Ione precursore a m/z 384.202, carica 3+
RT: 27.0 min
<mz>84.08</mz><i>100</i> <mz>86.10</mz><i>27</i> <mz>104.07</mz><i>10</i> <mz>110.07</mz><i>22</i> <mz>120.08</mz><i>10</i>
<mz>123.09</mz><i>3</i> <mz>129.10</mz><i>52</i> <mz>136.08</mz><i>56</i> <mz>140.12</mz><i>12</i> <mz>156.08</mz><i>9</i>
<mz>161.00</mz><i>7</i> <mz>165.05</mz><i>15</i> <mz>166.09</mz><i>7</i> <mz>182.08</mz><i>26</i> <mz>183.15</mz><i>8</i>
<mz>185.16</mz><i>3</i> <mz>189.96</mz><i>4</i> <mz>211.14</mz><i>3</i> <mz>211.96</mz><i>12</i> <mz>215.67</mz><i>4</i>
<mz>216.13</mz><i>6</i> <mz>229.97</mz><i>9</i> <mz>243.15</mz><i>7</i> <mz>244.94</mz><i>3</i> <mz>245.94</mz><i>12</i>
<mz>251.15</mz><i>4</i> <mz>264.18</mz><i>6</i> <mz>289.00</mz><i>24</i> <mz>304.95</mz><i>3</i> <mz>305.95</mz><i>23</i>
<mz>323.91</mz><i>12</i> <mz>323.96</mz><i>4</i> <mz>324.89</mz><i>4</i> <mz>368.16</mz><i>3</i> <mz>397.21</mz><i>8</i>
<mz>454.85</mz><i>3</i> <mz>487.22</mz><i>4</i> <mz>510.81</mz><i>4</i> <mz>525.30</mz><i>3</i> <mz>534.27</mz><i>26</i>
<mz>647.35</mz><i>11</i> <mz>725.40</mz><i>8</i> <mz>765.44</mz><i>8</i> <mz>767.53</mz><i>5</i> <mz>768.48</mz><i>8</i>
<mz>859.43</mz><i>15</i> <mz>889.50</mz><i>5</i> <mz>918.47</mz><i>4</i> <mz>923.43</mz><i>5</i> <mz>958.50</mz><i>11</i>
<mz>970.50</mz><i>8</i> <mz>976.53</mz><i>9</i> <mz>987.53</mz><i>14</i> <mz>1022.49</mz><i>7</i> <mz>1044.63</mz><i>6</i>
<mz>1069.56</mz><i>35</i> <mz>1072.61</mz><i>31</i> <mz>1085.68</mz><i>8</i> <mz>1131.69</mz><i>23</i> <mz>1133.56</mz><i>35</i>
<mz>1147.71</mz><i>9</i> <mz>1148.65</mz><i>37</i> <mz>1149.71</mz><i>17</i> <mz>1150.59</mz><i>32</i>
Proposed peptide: KVM(ox)EIHSKY
Confidence in the match: toss-up
Competing matches: KVM(ox)ELHKSY (toss-up)
The evidence is split between these peptides.
Measured neutral mass: 1149.584 Da
Peak annotations (first sequence): 84.08 (Imm-K-NH3); 86.10 (Imm-L/I); 110.07 (Imm-H); 136.08 (Imm-Y); 182.08 (y1); 211.14 (b2-NH3); 397.21 (y3); 487.22 (b4-NH3); 534.27 (y4); 647.35 (y5); 859.43 (y7-CH4SO); 923.43 (y7); 958.50 (y8-CH4SO); 1022.49 (y8); 1150.59 (precursor)

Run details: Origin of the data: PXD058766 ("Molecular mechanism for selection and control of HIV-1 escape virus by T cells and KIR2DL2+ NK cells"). Species in the dataset: Homo sapiens and Human immunodeficiency virus 1. Sample details: strain: CD4.221-C*12:02; material: B lymphoblastoid cells; treatment: HIV-1 NL4-3 infection; genotype: virus wild type; time: 3 days post infection; extract: HLA class I peptides (W6/32 immunoprecipitation); fraction: odd fraction pool. Peptides analyzed as is, no protease digest. Spectrometer: Q Exactive HF.